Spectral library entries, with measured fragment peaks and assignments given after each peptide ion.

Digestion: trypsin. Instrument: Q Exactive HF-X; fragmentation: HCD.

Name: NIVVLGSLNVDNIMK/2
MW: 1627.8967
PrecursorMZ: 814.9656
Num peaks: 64
120.082 42
121.170 30
129.104 34 y(1)-H2O
136.077 50
147.114 65 y(1)
155.120 29
171.152 67 internal VV-CO
175.121 238
183.115 43
185.167 38 internal IV-CO
199.147 111 internal VV
199.182 68
200.142 755 a(2)
213.162 46 internal IV
227.178 96
228.137 910 b(2)
235.111 25
271.180 74
278.156 83 y(2)
282.185 30
293.116 39
299.210 56 a(3)
300.936 59
309.195 25 b(3)-H2O
310.181 26 b(3)-NH3
312.231 38 internal IVV
326.247 33
327.207 999 b(3)
327.244 29
341.222 33
362.140 33
380.148 35
391.242 31 y(3)
398.283 30 a(4)
409.250 39 b(4)-NH3
418.251 36
426.277 410 b(4)
440.293 61
505.286 172 y(4)
509.210 41
522.310 355
539.363 55 b(5)
556.282 29
602.331 33 y(11)++
620.315 115 y(5)
665.404 30 b(7)-H2O
683.416 28 b(7)
719.389 59 y(6)
776.446 35
779.367 40
796.403 109
797.396 150
833.427 154 y(7)
843.551 26
926.500 33
946.511 81 y(8)
1033.546 143 y(9)
1072.554 29 y(10)-H2O
1073.545 36 y(10)-NH3
1090.569 690 y(10)
1202.640 31
1203.654 448 y(11)
1302.724 306 y(12)
1401.794 178 y(13)
Estimated confidence: very strong

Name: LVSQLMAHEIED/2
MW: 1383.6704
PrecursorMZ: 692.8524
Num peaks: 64
102.056 119 immonium E
104.054 54 immonium M
120.082 531
129.104 240
133.087 49
134.046 57 y(1)
136.077 116
147.114 57
157.099 52
173.130 136
175.121 100
185.167 563 a(2)
187.110 66
201.089 50
201.126 96
213.162 270 b(2)
215.105 147
216.101 124
229.121 48
242.189 49
244.169 247
245.079 247 y(2)-H2O
248.163 51
272.164 56
277.121 68
300.946 62
309.185 999
328.192 129
329.191 113
333.160 92
357.254 57
423.231 51
548.327 92
552.282 49
582.278 65
614.358 97
642.282 81 y(5)
644.374 60
665.360 49
695.361 53
698.423 91
744.402 165
761.430 117
797.369 107
800.416 87
844.361 58 y(7)
871.458 76
873.466 86
910.456 77
919.499 94
937.460 103
941.477 61
942.491 126
957.440 68 y(8)
972.515 67
1009.519 64 b(9)
1034.529 133
1039.499 67
1043.557 80
1056.570 57
1114.584 60
1122.589 49
1172.539 192 y(10)
1255.540 50
Estimated confidence: very strong